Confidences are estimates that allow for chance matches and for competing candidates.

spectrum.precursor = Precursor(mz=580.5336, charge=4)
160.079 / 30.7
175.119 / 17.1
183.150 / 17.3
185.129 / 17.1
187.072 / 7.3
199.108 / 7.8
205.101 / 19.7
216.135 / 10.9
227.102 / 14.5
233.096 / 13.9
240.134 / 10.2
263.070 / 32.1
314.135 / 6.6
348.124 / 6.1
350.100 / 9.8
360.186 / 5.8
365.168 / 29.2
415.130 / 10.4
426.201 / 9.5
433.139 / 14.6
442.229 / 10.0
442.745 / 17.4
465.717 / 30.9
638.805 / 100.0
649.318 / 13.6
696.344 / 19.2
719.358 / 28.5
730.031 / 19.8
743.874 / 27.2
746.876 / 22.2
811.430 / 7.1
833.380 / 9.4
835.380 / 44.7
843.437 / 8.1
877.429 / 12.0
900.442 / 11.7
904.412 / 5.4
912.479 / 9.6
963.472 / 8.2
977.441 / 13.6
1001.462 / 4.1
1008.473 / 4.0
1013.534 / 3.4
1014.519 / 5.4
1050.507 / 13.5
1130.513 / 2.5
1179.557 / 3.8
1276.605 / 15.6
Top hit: MTDASQKAPLPESKGETSGQEK
Certainty: high, 99%
Mods: none; Chemical formula: C95H159N27O38S; Theoretical neutral mass: 2318.1060 Da; Intensity explained: 57%; Backbone bonds with an ion: 12 of 21; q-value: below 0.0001; Protein: E3 ubiquitin-protein ligase RNF213 (Rnf213, E9Q555); Residues: 221-242; Taxon: Mus musculus; Measured neutral mass: 2318.105 Da
Annotation:
* 649.318 = y6
* 835.380 = y8
* 963.472 = y9
* 1050.507 = y10
* 1179.557 = y11
* 1276.605 = y12
* 638.805 = y12++
* 426.201 = y12+++
* 743.874 = y14++
* 843.437 = y16++
* 696.344 = y20+++
* 730.031 = y21+++
* 233.096 = b2
* 348.124 = b3
* 833.380 = b8
* 465.717 = b9++
* 877.429 = b17-H2O++
* 205.101 = a2
* 187.072 = int. DA
* 199.108 = int. PE-CO
* 216.135 = int. SK
* 227.102 = int. PE
* 314.135 = int. PES
* 442.229 = int. PESK

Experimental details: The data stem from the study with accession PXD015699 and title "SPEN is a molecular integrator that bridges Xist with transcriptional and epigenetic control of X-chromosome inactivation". Organism of origin: Mus musculus. The sample: material: nuclear extract; extract: GFP-trap immunoprecipitate. Enzyme used for proteolysis: trypsin. Acquisition details: instrument Q Exactive HF-X, fragmentation HCD.